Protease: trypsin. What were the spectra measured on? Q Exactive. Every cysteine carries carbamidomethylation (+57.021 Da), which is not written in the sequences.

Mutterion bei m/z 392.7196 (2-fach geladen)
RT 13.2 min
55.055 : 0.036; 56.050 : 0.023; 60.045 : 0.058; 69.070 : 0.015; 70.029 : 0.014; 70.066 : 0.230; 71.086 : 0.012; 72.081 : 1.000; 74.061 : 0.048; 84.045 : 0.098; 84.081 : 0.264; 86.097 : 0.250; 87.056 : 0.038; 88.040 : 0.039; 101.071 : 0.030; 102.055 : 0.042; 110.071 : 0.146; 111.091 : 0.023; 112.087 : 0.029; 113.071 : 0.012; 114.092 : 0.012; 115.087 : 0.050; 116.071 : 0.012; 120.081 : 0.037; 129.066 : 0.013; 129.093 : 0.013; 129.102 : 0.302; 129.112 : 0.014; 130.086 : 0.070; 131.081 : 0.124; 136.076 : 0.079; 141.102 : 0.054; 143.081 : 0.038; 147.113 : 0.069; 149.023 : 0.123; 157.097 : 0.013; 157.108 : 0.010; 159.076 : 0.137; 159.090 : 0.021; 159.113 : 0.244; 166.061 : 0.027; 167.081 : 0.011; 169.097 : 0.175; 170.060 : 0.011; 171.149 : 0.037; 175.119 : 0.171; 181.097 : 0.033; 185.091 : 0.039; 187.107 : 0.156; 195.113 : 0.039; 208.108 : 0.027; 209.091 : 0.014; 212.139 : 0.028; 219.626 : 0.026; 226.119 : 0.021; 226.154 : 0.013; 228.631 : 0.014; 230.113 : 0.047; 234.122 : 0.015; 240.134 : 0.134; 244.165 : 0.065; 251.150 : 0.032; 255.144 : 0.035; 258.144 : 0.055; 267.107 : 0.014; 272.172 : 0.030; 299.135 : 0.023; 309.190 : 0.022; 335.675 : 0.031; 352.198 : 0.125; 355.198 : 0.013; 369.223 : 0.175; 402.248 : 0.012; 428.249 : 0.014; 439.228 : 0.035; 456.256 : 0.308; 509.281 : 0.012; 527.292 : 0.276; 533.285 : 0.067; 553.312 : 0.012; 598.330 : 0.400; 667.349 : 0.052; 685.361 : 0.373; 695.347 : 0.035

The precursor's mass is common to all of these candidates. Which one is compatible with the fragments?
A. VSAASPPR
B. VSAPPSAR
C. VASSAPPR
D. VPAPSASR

A fits best.

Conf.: 99%
Assignments: 60.05 [imm(S)], 70.07 [imm(P)], 72.08 [imm(V)], 112.09 [imm(R-NH3)], 115.09 [int. AA-CO], 129.11 [imm(R)], 131.08 [int. SA-CO], 143.08 [int. AA], 157.10 [int. SP-CO], 157.11 [y1-H2O], 159.08 [int. SA], 159.11 [a2], 167.08 [int. SP-H2O], 169.10 [b2-H2O], 175.12 [y1], 185.09 [int. SP], 187.11 [b2], 195.11 [int. PP], 219.63 [y4-H2O++], 228.63 [y4++], 230.11 [int. SAA], 240.13 [b3-H2O], 255.14 [y2-NH3], 258.14 [b3], 272.17 [y2], 352.20 [y3-NH3], 369.22 [y3], 439.23 [y4-NH3], 456.26 [y4], 509.28 [y5-H2O], 527.29 [y5], 598.33 [y6], 667.35 [y7-H2O], 685.36 [y7]